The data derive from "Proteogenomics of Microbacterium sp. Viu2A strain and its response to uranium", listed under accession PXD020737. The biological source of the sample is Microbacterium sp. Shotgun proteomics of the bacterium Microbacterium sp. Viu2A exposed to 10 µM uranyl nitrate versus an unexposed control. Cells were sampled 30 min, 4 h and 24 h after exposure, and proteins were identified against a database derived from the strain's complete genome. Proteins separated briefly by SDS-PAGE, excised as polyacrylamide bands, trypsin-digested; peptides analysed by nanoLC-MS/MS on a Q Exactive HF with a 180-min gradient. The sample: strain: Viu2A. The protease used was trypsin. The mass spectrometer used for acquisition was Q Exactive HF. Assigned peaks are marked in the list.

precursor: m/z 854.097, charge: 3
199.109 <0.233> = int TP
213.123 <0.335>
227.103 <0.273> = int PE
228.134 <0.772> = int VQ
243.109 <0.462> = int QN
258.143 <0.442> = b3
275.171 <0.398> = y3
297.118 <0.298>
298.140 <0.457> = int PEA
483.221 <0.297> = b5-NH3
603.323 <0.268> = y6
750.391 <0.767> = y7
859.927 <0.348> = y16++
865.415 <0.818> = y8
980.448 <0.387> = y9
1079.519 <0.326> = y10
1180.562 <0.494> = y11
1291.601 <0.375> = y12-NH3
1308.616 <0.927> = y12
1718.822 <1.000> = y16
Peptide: SAVQNAGLTPEAIQTVDDFGRDGAK
Estimated probability: 90%
Modified residues: none; Chemical formula: C108H174N32O40; Calculated mass: 2559.2565 Da; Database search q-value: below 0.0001; Order not shown by the fragments: S1-V3, Q4-T9, P10-I13, G20-D22, G23-K25